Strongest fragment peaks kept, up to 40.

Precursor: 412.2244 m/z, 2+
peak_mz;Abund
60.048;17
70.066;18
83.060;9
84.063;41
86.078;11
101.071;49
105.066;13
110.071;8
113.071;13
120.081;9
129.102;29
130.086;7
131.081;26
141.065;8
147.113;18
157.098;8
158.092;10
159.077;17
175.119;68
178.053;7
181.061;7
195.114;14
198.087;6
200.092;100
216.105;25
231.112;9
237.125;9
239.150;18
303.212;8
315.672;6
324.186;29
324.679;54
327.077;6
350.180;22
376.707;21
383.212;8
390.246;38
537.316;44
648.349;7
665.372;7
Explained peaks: 175.119 = y1+; 303.212 = y2+; 390.246 = y3+; 537.316 = y4+; 665.372 = y5+; 376.707 = y6++; 159.077 = b2+; 158.092 = y1-NH3+; 648.349 = y5-NH3+; 324.186 = y5-H2O++; 324.679 = y5-NH3++; 141.065 = b2-H2O+; 131.081 = a2+; 101.071 = immonium Q; 120.081 = immonium F
Proposed sequence: ASQFSKR - 99%
Modified residues: none
Elemental formula: C35H58N12O11
Matched intensity: 48%
Bonds covered: 6 of 6
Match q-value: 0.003
Source protein: Small ribosomal subunit protein uS9 (rpsI, Q97SN4)
Residues: 124-130
Protein's organism: Streptococcus pneumoniae
Observed mass: 822.434 Da
Order taken from the database: none

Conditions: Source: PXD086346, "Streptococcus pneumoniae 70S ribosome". The specimen is from Streptococcus pneumoniae TIGR4. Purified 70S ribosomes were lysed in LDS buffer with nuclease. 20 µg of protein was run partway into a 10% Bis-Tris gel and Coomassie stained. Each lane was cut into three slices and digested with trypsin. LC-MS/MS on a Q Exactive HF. Protease for the digest: trypsin. Which instrument? Q Exactive HF.